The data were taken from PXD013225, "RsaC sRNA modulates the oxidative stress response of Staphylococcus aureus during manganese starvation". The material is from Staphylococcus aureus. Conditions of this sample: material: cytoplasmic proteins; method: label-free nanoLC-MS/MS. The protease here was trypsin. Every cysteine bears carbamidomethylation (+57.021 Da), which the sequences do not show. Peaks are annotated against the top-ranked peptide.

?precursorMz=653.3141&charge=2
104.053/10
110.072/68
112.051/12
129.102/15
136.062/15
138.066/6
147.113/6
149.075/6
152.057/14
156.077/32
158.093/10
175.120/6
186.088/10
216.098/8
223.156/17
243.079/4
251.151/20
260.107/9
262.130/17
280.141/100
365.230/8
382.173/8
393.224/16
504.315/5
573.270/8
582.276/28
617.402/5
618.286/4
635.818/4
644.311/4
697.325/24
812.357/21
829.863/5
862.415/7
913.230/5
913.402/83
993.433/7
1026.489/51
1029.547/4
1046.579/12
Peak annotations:
- y1+ +R, 175.12
- y6+, 697.33
- y7+ +D, 812.36
- y8+ +T, 913.40
- y9+ +I, 1026.49
- y10++ +H, 582.28
- b3+ +AAH, 280.14
- b4+ +I, 393.22
- y1-NH3+, 158.09
- y10-H2O++, 573.27
- b3-H2O+, 262.13
- a4+, 365.23
- parent-H2O++, 644.31
- internal NA, 186.09
- internal HI-CO, 223.16
- internal HI, 251.15
- immonium H, 110.07
Candidate: AAHITDYSNASR (0.99)
Molecular formula: C54H84N18O20; Calculated mass: 1304.6109 Da; Mass error: +2.1 ppm; Matched intensity: 71%; Protein: Glycerol kinase (glpK, P63741); Residues: 176-187; Protein's organism: Staphylococcus aureus; Neutral mass: 1304.614 Da